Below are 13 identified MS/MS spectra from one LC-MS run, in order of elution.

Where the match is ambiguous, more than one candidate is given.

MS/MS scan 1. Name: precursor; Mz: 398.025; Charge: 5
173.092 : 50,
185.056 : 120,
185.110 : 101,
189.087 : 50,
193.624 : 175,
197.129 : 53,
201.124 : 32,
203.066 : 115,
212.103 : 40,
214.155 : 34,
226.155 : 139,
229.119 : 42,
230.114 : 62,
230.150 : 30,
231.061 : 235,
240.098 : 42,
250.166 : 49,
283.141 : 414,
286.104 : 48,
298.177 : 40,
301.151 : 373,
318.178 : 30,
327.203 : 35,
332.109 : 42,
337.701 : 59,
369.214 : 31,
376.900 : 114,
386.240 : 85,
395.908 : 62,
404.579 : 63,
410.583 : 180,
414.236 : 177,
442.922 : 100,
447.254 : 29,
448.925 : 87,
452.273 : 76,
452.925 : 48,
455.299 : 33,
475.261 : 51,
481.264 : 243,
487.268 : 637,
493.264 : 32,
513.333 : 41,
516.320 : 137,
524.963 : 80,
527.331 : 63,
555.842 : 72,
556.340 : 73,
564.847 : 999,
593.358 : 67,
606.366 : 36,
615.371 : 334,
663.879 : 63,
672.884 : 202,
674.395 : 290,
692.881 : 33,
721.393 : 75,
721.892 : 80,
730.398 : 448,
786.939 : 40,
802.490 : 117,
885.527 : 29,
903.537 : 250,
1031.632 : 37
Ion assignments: y11^2 at 564.847, y14^3 at 487.268, y14^2 at 730.398, b3-H2O at 283.141, b3 at 301.151, y12^2 at 615.371, y7 at 674.395, y9 at 903.537, internal-DD at 231.061, y13^2 at 672.884, y12^3 at 410.583, b4 at 414.236, internal-PK at 226.155, y10^2 at 516.320, y8 at 802.490, internal-DD-CO at 203.066, y11^3 at 376.900, y13^3 at 448.925, a4 at 386.240, y14-H2O^2 iso1 at 721.892, y15^3 at 524.963, y9^2 at 452.273, y14-H2O^2 at 721.393, y11-H2O^2 iso1 at 556.340, y11-H2O^2 at 555.842, y13-H2O^2 at 663.879, internal-TQ at 230.114, y7^2 at 337.701, b2 at 173.092, internal-DDT at 332.109, internal-ID at 229.119, internal-TQ-H2O at 212.103, y15^2 at 786.939, y10 at 1031.632, y12-H2O^2 at 606.366, internal-TPK at 327.203, internal-PKTK at 455.299, internal-ID-CO at 201.124, internal-KT at 230.150, y9-H2O at 885.527
Match: ATQIIDDTPKTKGKRSGLG
Reliability: 99%
Modifications: none; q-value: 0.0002; Stretches of unproven order: A1-T2, G13-G19

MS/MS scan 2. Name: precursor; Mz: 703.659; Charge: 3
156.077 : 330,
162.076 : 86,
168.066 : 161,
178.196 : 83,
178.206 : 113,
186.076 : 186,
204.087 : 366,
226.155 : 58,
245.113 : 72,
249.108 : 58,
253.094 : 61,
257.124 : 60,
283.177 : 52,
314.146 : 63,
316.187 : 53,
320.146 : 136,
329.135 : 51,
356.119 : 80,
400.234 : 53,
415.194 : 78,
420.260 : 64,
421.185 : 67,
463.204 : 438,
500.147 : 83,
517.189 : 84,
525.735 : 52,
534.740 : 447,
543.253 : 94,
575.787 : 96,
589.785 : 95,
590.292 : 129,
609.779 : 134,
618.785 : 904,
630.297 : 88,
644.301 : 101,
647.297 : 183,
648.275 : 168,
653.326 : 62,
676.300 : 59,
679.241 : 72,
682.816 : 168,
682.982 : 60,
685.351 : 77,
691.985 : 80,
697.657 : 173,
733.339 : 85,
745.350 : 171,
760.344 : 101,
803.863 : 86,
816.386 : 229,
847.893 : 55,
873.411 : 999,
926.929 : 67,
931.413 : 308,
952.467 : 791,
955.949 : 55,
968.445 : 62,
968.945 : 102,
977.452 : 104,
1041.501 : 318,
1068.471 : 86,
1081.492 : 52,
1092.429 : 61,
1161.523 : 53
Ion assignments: b9 at 873.411, y13^2 at 618.785, y11^2 at 534.740, y1 at 156.077, b11 at 1041.501, y10 at 931.413, y9 at 816.386, b13^2 at 647.297, precursor-H2O^3 at 697.657, y8 at 745.350, b14^2 at 682.816, y13-H2O^2 at 609.779, b6 at 590.292, b21^2 at 977.452, b21-NH3^2 at 968.945, y16^2 at 760.344, y7 at 644.301, b12^2 at 589.785, y6 at 543.253, y20^3 at 630.297, y11 at 1068.471, y17^2 at 803.863, b15^2 at 733.339, y4 at 415.194, internal-DPAH at 421.185, b20^2 at 926.929, y3 at 314.146, b21-H2O^2 at 968.445, internal-HD at 253.094, y2 at 257.124, y14^2 at 676.300, internal-PK at 226.155, b18^2 at 847.893, internal-GPK at 283.177, y11-H2O^2 at 525.735
Match: GYGPKSPADPAHDATTGATGTH
Reliability: 99%
Modifications: none; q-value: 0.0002; Stretches of unproven order: G1-Y2, G3-K5, P7-A8, P10-A11, G17-A18

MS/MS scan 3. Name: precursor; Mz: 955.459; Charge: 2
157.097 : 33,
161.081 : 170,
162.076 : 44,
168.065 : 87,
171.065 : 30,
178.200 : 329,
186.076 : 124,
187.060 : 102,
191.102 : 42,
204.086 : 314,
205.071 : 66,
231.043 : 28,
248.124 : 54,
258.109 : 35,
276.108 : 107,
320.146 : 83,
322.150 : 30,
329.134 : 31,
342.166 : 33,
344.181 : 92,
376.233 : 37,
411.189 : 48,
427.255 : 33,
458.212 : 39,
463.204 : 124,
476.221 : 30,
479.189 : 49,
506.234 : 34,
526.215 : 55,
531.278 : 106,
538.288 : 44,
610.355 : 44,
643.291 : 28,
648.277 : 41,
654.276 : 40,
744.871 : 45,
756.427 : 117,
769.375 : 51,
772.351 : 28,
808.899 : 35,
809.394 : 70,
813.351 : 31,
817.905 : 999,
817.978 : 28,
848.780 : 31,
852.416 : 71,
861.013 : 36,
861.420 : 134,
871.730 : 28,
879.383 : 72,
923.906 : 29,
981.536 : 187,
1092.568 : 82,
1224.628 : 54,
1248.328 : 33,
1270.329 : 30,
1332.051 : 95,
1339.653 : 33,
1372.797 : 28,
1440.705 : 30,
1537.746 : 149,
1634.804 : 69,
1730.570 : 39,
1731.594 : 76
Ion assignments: y15^2 at 817.905, y9 at 981.536, y14 at 1537.746, y16^2 at 861.420, y7 at 756.427, y5 at 531.278, y10-NH3 at 1092.568, y16-H2O^2 at 852.416, y15-NH3^2 at 809.394, y15 at 1634.804, internal-PPTDD at 526.215, y2 at 248.124, y11 at 1224.628, y14^2 at 769.375, internal-PPTD at 411.189, internal-PKPSVT at 610.355, internal-PPTDDQ at 654.276, y15-H2O^2 at 808.899, b3-H2O at 258.109, y12 at 1339.653, y13 at 1440.705
Match: STSPPTDDQPQPKPSVTQ
Reliability: 99%
Modifications: none; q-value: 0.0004; Stretches of unproven order: S1-T2, D8-Q9, P10-Q11, P12-K13, P14-V16, T17-Q18

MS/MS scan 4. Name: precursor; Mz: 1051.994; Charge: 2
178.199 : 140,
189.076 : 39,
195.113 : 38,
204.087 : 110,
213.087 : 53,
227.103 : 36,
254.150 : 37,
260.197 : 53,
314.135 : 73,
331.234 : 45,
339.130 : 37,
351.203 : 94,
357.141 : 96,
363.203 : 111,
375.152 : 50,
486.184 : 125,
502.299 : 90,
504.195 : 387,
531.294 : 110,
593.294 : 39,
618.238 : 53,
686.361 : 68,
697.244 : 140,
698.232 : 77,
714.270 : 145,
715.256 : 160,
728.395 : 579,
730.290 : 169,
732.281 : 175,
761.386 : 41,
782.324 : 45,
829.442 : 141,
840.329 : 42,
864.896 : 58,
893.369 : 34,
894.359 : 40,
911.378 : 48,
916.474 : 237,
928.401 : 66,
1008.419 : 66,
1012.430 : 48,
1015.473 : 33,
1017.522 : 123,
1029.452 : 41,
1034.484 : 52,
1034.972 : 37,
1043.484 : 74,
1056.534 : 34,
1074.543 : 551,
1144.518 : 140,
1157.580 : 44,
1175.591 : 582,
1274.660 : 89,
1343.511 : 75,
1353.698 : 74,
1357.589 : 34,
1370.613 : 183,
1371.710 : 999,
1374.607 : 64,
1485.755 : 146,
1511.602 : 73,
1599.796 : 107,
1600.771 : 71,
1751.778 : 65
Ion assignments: y14 at 1371.710, y12 at 1175.591, y7 at 728.395, y11 at 1074.543, b5 at 504.195, y9 at 916.474, b7 at 732.281, b7-NH3 at 715.256, y15 at 1485.755, b7-H2O at 714.270, y8 at 829.442, b5-H2O at 486.184, y10 at 1017.522, y16 at 1599.796, b4-H2O at 357.141, y5 at 502.299, y13 at 1274.660, y14-H2O at 1353.698, precursor-NH3^2 at 1043.484, y14^2 at 686.361, b9 at 928.401, b6 at 618.238, y2 at 260.197, b4 at 375.152, b10-NH3 at 1012.430, b9-NH3 at 911.378, y3 at 331.234, y12-H2O at 1157.580, b10 at 1029.452, internal-PE at 227.103, b14-H2O at 1357.589, y11-H2O at 1056.534
Match: ESSAENNPVTGTSTPEGNALK
Reliability: 99%
Modifications: none; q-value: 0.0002; Stretches of unproven order: E1-A4, P15-E16, G17-N18, L20-K21
Likely interfering peptide: ETPPPAPAPEEEEPEPDTGD/2 at m/z 1052.45, with b6 at 593.294, y7 at 730.290, b8 at 761.386, y12 at 1343.511, b13 at 1374.607, y14 at 1511.602

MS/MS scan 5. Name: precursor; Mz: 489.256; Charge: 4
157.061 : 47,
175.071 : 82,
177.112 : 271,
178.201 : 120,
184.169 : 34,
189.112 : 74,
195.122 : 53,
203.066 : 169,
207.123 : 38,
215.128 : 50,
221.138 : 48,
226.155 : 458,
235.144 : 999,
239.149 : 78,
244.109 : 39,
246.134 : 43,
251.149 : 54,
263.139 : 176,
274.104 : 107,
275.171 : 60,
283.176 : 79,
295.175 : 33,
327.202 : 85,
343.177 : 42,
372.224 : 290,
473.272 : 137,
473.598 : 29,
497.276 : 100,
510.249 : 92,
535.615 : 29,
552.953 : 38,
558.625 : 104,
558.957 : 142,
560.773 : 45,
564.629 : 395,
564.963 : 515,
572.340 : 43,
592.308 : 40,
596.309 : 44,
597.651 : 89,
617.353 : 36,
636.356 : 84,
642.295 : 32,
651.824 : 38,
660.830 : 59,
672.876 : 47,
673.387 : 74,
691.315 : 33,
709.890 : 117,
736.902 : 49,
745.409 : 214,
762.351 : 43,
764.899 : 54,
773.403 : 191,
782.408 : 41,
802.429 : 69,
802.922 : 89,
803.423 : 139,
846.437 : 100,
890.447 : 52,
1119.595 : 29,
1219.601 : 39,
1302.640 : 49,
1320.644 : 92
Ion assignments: a2 at 235.144, y15^3 iso1 at 564.963, internal-PK at 226.155, y15^3 at 564.629, y3 at 372.224, y13^2 at 745.409, b2 at 263.139, internal-SD at 203.066, y14^2 iso1 at 803.423, y4 at 473.272, y12^2 at 709.890, internal-SDA at 274.104, y15^2 at 846.437, y13^3 at 497.276, y16^3 at 597.651, y14^2 at 802.922, internal-TPK at 327.202, y11^2 at 636.356, internal-SD-CO at 175.071, y6 at 673.387, y7 at 802.429, y2 at 275.171, y13-NH3^2 at 736.902, y5 at 572.340, y12^3 at 473.598, y14^3 at 535.615
Match: YVSDAFNRAKETVTPKQ
Reliability: 99%
Modifications: none; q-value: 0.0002; Stretches of unproven order: N7-K10, K16-Q17

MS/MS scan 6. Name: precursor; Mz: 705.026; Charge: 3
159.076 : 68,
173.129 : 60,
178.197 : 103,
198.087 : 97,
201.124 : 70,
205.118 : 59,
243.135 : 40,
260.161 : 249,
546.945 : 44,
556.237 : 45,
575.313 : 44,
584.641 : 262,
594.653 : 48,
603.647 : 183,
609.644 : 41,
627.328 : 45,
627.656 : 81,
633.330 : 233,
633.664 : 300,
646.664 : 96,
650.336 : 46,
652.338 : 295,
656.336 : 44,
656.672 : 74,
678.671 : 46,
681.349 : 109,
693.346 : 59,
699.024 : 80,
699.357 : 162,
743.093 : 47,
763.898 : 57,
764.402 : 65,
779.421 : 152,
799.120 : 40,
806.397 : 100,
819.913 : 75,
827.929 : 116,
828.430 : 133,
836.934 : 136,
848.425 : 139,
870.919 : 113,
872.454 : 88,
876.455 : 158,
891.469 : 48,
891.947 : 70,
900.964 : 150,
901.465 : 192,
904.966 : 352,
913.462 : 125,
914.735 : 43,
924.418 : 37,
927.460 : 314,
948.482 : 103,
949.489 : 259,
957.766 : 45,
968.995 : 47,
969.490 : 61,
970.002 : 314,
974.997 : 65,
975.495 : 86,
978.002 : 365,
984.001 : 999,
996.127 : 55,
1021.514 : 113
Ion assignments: b20^2 at 984.001, y19^2 at 978.002, b19^2 at 927.460, y18^3 iso1 at 633.664, y19^3 at 652.338, y18^2 at 949.489, y2 at 260.161, y18^3 at 633.330, y17^2 iso1 at 901.465, precursor-NH3^3 at 699.357, y14^2 at 779.421, y17^2 at 900.964, y15^2 at 836.934, y15-NH3^2 at 828.430, y15-H2O^2 at 827.929, b18^2 at 870.919, y20^2 at 1021.514, y20^3 at 681.349, b17^2 at 806.397, b3-H2O at 198.087, y16^2 at 872.454, b20-NH3^2 at 975.495, precursor-H2O^3 at 699.024, b2 at 159.076, b20-H2O^2 at 974.997, y19-NH3^2 at 969.490, y19-H2O^2 at 968.995, b7 at 556.237, y2-NH3 at 243.135
Match: ASGPGADGAERTARKADELLQ
Reliability: 99%
Modifications: none; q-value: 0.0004; Stretches of unproven order: G8-D17

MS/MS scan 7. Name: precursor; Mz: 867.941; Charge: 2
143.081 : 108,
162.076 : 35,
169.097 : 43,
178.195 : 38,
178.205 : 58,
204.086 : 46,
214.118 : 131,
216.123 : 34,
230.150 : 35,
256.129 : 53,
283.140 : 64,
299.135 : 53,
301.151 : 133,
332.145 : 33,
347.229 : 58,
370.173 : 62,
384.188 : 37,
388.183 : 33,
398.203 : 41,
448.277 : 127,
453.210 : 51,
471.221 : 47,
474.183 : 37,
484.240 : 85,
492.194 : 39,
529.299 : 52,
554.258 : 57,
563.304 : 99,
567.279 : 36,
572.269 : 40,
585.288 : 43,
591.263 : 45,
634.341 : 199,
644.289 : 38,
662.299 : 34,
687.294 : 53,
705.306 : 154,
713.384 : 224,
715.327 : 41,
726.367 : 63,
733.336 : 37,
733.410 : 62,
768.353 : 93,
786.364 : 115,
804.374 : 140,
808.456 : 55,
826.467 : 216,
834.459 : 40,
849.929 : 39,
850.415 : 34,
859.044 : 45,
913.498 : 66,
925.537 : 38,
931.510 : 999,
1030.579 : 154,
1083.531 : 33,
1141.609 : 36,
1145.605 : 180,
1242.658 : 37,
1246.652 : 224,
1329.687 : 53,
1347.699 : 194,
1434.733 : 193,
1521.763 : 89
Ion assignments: y9 at 931.510, y12 at 1246.652, y6 at 634.341, y13 at 1347.699, y14 at 1434.733, y11 at 1145.605, y10 at 1030.579, b8 at 705.306, b9 at 804.374, b4 at 301.151, b3 at 214.118, y4 at 448.277, b9-H2O at 786.364, b2 at 143.081, y5 at 563.304, y15 at 1521.763, internal-PTVAD at 484.240, y9-H2O at 913.498, b4-H2O at 283.140, b5-H2O at 370.173, y7 at 733.410, y3 at 347.229, b8-H2O at 687.294, y13-H2O at 1329.687, b6-H2O at 471.221, internal-PTVADT at 585.288, b7-H2O at 572.269, y8 at 834.459, internal-TK at 230.150, b5 at 388.183, b12-H2O at 1083.531
Match: AAASSTTDVPTVADTKLS
Reliability: 99%
Modifications: none; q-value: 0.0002; Stretches of unproven order: K16-S18

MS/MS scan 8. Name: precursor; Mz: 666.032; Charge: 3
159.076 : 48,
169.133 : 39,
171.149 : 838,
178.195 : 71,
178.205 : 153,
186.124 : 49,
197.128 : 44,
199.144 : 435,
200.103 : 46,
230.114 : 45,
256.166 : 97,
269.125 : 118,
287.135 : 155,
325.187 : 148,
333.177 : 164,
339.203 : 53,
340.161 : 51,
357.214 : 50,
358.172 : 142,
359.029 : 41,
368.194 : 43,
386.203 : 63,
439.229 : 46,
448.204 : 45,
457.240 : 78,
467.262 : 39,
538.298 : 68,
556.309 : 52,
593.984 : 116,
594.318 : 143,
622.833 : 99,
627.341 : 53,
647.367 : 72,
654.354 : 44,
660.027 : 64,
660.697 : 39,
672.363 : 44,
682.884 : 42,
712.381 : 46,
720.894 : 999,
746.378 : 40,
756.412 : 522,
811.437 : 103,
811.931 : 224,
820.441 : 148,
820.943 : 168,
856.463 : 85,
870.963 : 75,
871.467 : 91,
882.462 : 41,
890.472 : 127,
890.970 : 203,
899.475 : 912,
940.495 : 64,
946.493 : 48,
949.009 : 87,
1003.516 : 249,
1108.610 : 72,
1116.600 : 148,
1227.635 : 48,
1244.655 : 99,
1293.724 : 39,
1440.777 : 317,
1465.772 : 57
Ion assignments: y14^2 at 720.894, y18^2 at 899.475, a2 at 171.149, y15^2 at 756.412, b2 at 199.144, y14 at 1440.777, y10 at 1003.516, y16-NH3^2 at 811.931, y18-NH3^2 at 890.970, y16^2 iso1 at 820.943, y3 at 333.177, internal-GTQ at 287.135, y16^2 at 820.441, internal-PVQ at 325.187, y11 at 1116.600, internal-GTQA at 358.172, y18-H2O^2 at 890.472, internal-GTQ-H2O at 269.125, y16-H2O^2 at 811.437, y12 at 1244.655, y12^2 at 622.833, b3 at 256.166, y17^2 iso1 at 871.467, y19^2 at 949.009, y17^2 at 870.963, b6-H2O at 538.298, y19-NH3^2 at 940.495, precursor-H2O^3 at 660.027, internal-VGTQ at 386.203, b4-H2O at 339.203, b6 at 556.309, b4 at 357.214, internal-GK at 186.124, internal-GT at 159.076, y12-NH3 at 1227.635, y9 at 946.493, internal-QA at 200.103, y14-NH3^2 at 712.381, internal-TQ at 230.114, y4 at 448.204, y13^2 at 672.363, internal-PV at 197.128, y7 at 746.378, internal-PV-CO at 169.133, b5-H2O at 467.262
Match: VVGTQAPVQLGSLRAADGKE
Reliability: 99%
Modifications: none; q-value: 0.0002; Stretches of unproven order: S12-L13, R14-A16, G18-E20

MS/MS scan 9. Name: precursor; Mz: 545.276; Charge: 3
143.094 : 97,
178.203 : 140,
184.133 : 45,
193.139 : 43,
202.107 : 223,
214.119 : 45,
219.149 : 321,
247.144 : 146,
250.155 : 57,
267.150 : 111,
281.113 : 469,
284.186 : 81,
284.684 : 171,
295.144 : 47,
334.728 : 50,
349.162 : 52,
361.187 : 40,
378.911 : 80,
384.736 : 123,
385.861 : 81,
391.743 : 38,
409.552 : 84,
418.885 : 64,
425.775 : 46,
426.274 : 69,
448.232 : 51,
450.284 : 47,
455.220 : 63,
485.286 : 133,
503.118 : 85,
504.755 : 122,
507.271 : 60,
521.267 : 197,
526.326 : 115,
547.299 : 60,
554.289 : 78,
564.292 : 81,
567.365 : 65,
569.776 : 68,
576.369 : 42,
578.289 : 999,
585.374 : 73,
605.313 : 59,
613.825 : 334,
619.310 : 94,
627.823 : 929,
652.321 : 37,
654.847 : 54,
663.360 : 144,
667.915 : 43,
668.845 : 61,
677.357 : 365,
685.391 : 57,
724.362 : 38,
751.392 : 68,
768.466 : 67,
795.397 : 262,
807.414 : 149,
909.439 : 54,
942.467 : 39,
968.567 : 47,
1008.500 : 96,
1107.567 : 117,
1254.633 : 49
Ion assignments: b10^2 at 578.289, b11^2 at 627.823, y2 at 281.113, b12^2 at 677.357, a2 at 219.149, b9^2 at 521.267, b7 at 807.414, b2 at 247.144, b11-NH3^2 at 619.310, b10-NH3^2 at 569.776, b12-NH3^2 at 668.845, internal-PHNVV at 547.299, internal-PHN at 349.162, internal-PHNV at 448.232, b11 at 1254.633, internal-VN at 214.119, b3 at 361.187
Match: FVNNKGFPHNVVFD
Reliability: 99%
Modifications: none; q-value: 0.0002; Stretches of unproven order: F1-V2, N4-F7, P8-H9, F13-D14

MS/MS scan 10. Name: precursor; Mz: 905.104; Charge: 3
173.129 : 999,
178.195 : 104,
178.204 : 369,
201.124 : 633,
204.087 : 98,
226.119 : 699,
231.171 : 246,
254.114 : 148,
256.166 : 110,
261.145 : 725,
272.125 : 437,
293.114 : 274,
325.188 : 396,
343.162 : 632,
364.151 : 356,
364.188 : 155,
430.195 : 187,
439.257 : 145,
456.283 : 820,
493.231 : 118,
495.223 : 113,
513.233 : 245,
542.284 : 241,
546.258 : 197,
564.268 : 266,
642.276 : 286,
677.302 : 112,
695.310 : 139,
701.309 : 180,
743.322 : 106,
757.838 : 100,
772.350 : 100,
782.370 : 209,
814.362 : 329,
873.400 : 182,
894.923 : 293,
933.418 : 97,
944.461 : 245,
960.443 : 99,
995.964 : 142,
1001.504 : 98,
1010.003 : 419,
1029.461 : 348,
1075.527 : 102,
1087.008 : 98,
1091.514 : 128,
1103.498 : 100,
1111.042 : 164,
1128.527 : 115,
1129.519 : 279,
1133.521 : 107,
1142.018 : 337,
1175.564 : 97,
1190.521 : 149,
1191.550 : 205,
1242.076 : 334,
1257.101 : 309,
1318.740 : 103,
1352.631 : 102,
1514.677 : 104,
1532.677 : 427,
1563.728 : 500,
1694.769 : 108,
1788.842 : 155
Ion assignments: a2 at 173.129, y4 at 456.283, b2 at 201.124, y18^2 at 1010.003, internal-PQV at 325.188, internal-YEA at 364.151, b22^2 at 1242.076, y22^2 at 1257.101, b20^2 at 1129.519, b5 at 564.268, y2 at 231.171, b5-H2O at 546.258, y20^2 at 1111.042, b3 at 364.188, y4-NH3 at 439.257, b6 at 695.310, b4 at 493.231, b6-H2O at 677.302, y19^2 at 1075.527, y21^2 at 1175.564
Match: TVYEAMPNPSEHKISQEQGMPQVL
Reliability: 90%
Modifications: none; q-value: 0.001; Stretches of unproven order: T1-V2, P7-M20, P21-Q22, V23-L24

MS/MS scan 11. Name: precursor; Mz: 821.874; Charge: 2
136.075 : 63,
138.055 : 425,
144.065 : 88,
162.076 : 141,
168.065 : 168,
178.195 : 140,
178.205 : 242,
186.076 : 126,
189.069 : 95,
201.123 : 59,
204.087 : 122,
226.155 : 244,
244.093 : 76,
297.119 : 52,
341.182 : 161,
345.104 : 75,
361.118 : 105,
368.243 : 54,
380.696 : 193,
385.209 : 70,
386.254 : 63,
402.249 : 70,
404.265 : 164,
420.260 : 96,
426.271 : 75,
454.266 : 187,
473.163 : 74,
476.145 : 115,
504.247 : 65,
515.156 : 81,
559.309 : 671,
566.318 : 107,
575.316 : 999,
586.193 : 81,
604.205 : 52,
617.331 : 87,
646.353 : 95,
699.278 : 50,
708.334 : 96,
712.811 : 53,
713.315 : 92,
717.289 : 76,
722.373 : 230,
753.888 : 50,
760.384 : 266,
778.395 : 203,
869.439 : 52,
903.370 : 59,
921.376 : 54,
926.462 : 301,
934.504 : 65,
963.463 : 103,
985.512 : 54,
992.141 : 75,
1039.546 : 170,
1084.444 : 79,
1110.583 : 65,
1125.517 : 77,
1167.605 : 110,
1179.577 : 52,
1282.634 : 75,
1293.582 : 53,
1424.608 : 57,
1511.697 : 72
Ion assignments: y5 at 559.309, y8 at 926.462, y6 at 722.373, internal-PKDI at 454.266, y9 at 1039.546, internal-PKD at 341.182, b5 at 476.145, y11 at 1167.605, b4 at 361.118, b2 at 189.069, b14^2 iso1 at 713.315, b6-H2O at 515.156, b7-H2O at 586.193, b11 at 1084.444, b8 at 717.289, internal-DGA at 244.093, internal-GGDD at 345.104, y12 at 1282.634, y15 at 1511.697, y10 at 1110.583, internal-YPKD at 504.247, Imm-Y at 136.075, y2-H2O at 201.123, b10-H2O at 903.370, b14 at 1424.608, b10 at 921.376, b14^2 at 712.811, y7 at 869.439, b7 at 604.205, b8-H2O at 699.278
Match: MGGDDGALGFYPKDIS
Reliability: 99%
Modifications: none; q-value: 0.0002; Stretches of unproven order: G3-D4, P12-D14, I15-S16

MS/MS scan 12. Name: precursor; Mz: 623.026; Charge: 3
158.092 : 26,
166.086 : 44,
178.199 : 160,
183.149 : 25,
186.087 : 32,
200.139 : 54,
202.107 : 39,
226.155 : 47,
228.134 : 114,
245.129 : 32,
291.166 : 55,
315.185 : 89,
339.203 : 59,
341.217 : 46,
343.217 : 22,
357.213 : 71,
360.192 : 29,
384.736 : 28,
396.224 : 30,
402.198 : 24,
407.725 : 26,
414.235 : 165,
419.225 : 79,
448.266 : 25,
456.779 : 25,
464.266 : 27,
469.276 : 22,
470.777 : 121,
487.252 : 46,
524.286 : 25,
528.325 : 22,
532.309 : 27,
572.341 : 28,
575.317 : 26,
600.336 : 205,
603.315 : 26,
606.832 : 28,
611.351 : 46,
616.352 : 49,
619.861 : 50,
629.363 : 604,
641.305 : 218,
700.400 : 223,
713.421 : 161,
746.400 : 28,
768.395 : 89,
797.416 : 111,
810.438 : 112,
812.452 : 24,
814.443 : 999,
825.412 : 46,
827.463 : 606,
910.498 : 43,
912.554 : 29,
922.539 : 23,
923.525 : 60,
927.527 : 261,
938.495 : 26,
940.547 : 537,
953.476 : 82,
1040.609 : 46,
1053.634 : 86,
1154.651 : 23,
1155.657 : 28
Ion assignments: y8 at 814.443, b7 at 827.463, y6 at 629.363, b8 at 940.547, y9 at 927.527, y7 at 700.400, b5 at 600.336, b7^2 at 414.235, b6 at 713.421, b8^2 at 470.777, internal-IN at 228.134, b7-NH3 at 810.438, y8-NH3 at 797.416, y6^2 at 315.185, b9 at 1053.634, y4 at 419.225, b6^2 at 357.213, b8-NH3 at 923.525, internal-PLQ at 339.203, y3 at 291.166, internal-IN-CO at 200.139, b11^2 at 619.861, internal-LIN at 341.217, b4 at 487.252, y10 at 1040.609, y6-H2O at 611.351, y9-NH3 at 910.498, internal-NA at 186.087, internal-INAP at 396.224, a8 at 912.554, a5 at 572.341, y11 iso1 at 1155.657, y9^2 at 464.266, y5 at 532.309, y8^2 at 407.725, internal-NA-CO at 158.092, y4-NH3 at 402.198, y11 at 1154.651, b8-H2O at 922.539, internal-QLIN at 469.276
Match: KETQLINIINAPLQGSK
Reliability: 99%
Modifications: none; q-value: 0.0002; Stretches of unproven order: K1-Q4, G15-K17

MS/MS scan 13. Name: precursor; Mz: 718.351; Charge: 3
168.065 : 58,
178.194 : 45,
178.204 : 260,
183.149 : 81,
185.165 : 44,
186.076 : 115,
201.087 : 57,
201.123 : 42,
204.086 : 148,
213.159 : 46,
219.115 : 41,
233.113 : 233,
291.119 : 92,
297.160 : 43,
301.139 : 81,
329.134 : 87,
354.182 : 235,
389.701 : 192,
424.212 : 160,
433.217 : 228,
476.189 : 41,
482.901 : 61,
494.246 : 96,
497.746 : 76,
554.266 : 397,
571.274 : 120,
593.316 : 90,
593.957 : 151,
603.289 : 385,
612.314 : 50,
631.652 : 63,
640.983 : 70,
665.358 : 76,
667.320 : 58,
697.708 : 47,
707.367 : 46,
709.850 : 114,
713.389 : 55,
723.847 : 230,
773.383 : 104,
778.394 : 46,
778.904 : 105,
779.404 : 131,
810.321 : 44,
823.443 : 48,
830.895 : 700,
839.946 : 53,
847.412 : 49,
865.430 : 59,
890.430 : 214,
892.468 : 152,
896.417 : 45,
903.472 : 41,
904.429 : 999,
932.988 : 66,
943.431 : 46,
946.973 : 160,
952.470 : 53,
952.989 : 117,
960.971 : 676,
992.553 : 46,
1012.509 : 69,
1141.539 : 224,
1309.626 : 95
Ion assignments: b16^2 at 904.429, b15^2 at 830.895, b17^2 at 960.971, b6^2 at 354.182, y2 at 233.113, b13^2 at 723.847, b8^2 at 433.217, b10 at 1141.539, b7^2 at 389.701, b8-H2O^2 at 424.212, b10^2 at 571.274, b14^2 at 773.383, b4 at 494.246, b12 at 1309.626, b5 at 593.316, b9-H2O^2 at 497.746, b8 at 865.430, internal-PAHVDF at 667.320, b8-H2O at 847.412, b7 at 778.394, internal-LV at 213.159, internal-LV-CO at 185.165, b5^2 at 297.160
Match: [Acetyl]-SRAHVNASFEPAHVDFLVD
Reliability: 90%
Alternatives: [Acetyl]-SRAHVNASEFPAHVDFLVD (prob. 10%)
Two adjacent residues could be the other way round.
Modifications: acetylation on the N-terminus; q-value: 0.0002; Stretches of unproven order: S1-H4, F9-E10, P11-A12, V18-D19

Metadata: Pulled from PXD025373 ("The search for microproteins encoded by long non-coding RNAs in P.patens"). Organism: Physcomitrium patens. Endogenous peptide extraction as described previously; LC-MS/MS on a Q Exactive HF. The sample: material: gametophore; extract: endogenous peptides. Protease digestion: not performed. Precursors were fragmented using HCD; instrument: Q Exactive HF.